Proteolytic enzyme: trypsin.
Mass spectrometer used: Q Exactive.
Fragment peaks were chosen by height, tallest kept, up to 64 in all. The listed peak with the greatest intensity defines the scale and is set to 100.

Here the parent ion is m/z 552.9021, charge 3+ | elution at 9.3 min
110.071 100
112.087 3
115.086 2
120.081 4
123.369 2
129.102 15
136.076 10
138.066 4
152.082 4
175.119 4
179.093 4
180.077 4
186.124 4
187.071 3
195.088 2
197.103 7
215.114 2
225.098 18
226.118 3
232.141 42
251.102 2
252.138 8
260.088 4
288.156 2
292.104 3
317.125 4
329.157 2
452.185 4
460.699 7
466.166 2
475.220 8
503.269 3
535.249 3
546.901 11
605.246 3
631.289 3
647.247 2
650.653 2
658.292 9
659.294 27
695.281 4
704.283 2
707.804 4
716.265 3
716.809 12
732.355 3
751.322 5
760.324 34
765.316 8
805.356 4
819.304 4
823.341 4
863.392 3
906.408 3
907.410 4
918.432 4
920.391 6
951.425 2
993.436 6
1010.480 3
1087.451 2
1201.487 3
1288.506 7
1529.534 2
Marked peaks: y1 = 175.119; y2 = 232.141; y4 = 503.269; y4++ = 252.138; y12++ = 659.294; y13++ = 716.809; y14++ = 760.324; b2 = 225.098; b6 = 647.247; y2-NH3 = 215.114; y3-H2O = 329.157; y6-NH3 = 658.292; y7-NH3 = 805.356; y8-NH3 = 906.408; y9-NH3 = 993.436; y13-H2O++ = 707.804; y14-H2O++ = 751.322; b5-H2O = 466.166; b7-H2O = 716.265; b13-H2O++ = 704.283; a2 = 197.103; precursor-H2O+++ = 546.901; internal SY = 251.102; internal SDG = 260.088; imm(H) = 110.071; imm(R-NH3) = 112.087; imm(F) = 120.081; imm(Y) = 136.076; y8-NH3 isotope = 907.410
First choice: HSDGSYSTFGDRDGR - 99%
PTMs: none | Chemical formula: C67H97N23O27 | Monoisotopic mass: 1655.6924 Da | Precursor mass error: -4.8 ppm | Share of listed intensity explained: 70% | Bonds covered: 7 of 14 | Measured neutral mass: 1655.684 Da | Order not shown by the fragments: G4-Y6, S7-D11, R12-D13